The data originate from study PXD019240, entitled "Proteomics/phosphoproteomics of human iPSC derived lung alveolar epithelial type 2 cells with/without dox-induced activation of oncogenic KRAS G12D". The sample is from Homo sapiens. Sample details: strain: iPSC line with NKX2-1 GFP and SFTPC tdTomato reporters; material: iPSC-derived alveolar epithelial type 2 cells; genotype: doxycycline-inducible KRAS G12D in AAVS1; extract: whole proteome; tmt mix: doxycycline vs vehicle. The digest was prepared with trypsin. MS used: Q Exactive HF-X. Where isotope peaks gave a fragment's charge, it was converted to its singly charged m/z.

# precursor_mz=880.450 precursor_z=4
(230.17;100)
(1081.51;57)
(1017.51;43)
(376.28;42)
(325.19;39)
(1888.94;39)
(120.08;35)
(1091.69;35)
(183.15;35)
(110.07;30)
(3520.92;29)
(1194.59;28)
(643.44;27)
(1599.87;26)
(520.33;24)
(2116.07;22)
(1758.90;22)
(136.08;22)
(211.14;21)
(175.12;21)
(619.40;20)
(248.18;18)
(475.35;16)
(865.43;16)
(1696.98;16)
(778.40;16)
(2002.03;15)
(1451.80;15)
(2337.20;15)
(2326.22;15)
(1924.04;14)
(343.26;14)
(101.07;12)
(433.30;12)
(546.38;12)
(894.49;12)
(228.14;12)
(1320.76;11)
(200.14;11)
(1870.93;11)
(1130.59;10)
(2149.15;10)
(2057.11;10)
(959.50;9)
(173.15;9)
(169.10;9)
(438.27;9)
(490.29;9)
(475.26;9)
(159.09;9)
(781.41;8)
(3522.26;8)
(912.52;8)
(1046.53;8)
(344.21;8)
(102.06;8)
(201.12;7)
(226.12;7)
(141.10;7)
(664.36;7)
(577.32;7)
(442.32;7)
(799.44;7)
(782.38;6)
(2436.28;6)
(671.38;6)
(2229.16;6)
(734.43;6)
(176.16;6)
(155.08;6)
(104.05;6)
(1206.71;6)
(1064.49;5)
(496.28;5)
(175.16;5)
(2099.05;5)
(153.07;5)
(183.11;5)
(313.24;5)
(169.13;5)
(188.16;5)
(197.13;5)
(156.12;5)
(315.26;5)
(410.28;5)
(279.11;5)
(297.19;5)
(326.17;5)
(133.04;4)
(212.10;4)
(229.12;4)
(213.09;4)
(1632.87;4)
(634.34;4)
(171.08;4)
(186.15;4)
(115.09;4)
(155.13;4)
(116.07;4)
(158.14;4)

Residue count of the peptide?
Length: 25 residues.

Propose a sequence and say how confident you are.
[TMT6plex]-LM[Oxidation]SSNSTDLPLNIEC[Carbamidomethyl]FMNDK[TMT6plex]DVSGK[TMT6plex]
Probability: 0.99
Next best: none in contention

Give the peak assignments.
102.06 immonium E, 104.05 immonium M, 120.08 immonium F, 133.04 immonium C(cam), 230.17 intact tag, 315.26 a1, 325.19 int PLN, 326.17 int DLP, 343.26 b1, 376.28 y1, 433.30 y2, 438.27 int LPLN, 490.29 b2, 520.33 y3, 577.32 b3, 619.40 y4, 664.36 b4, 734.43 y5, 778.40 b5, 865.43 b6, 1017.51 b8-CH4SO, 1081.51 b8, 1091.69 y6, 1130.59 b9-CH4SO, 1194.59 b9, 1206.71 y7, 1320.76 y8, 1451.80 y9, 1758.90 y11

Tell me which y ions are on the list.
y1, y2, y3, y4, y5, y6, y7, y8, y9 and y11.

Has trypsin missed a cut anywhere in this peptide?
1 missed, following K20.

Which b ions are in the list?
b1, b2, b3, b4, b5, b6, b8 and b9.